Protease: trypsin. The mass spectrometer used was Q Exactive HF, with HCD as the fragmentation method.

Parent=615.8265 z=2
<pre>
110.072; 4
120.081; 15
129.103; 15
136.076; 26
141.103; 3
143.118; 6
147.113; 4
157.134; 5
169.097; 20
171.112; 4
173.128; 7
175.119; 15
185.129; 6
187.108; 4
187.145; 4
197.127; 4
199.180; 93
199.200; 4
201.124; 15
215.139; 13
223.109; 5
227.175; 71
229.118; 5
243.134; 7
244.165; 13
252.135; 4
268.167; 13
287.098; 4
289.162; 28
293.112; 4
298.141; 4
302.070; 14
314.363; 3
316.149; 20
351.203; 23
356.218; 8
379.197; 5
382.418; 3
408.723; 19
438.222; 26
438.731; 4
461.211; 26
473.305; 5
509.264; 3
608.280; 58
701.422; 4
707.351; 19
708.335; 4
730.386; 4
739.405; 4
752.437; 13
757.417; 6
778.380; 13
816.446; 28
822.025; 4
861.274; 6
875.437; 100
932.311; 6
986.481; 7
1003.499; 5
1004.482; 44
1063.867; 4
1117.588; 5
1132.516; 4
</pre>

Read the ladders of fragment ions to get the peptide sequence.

The precursor ion at m/z 615.8265 carries charge 2+, so its neutral mass is 1229.638 Da.

Stepping through the y ions from the C-terminus, beginning from water plus a proton (19.018):
y1 175.119: +156.101 = R
y2 289.162: +114.043 = N
y4 461.211: +172.049 = maybe D + G; order not shown
y5 608.280: +147.069 = F
y6 707.351: +99.071 = V
y7 778.380: +71.029 = A
y8 875.437: +97.057 = P
y9 1004.482: +129.045 = E
The last y ion falls 226.16 short of MH+, which corresponds to a mass that would fit L/I + L/I

The b ions, taken from the N-terminus, build up from a proton (1.007):
b2 227.175: +226.168 = a mass that would fit L/I + L/I
b3 356.218: +129.043 = E

Putting the steps together: [226.168 Da]EPAVF[172.049 Da]NR. This is not a full sequence.

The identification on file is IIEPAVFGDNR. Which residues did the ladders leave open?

226.168 Da is II, whose residues add up to 226.168.
172.049 Da is GD, whose residues add up to 172.048.
The whole peptide comes to 1229.640 Da, against 1229.638 measured.

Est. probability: 99%
What each peak is:
| m/z | ion |
|---|---|
| 120.081 | imm(F) |
| 141.103 | internal PA-CO |
| 143.118 | internal AV-CO |
| 169.097 | internal PA |
| 171.112 | internal AV |
| 175.119 | y1 |
| 199.180 | a2 |
| 215.139 | internal IE-CO |
| 227.175 | b2 |
| 243.134 | internal IE |
| 268.167 | internal PAV |
| 287.098 | internal GDN |
| 289.162 | y2 |
| 298.141 | internal EPA |
| 356.218 | b3 |
| 438.222 | y8++ |
| 461.211 | y4 |
| 608.280 | y5 |
| 707.351 | y6 |
| 752.437 | b7-H2O |
| 778.380 | y7 |
| 875.437 | y8 |
| 1004.482 | y9 |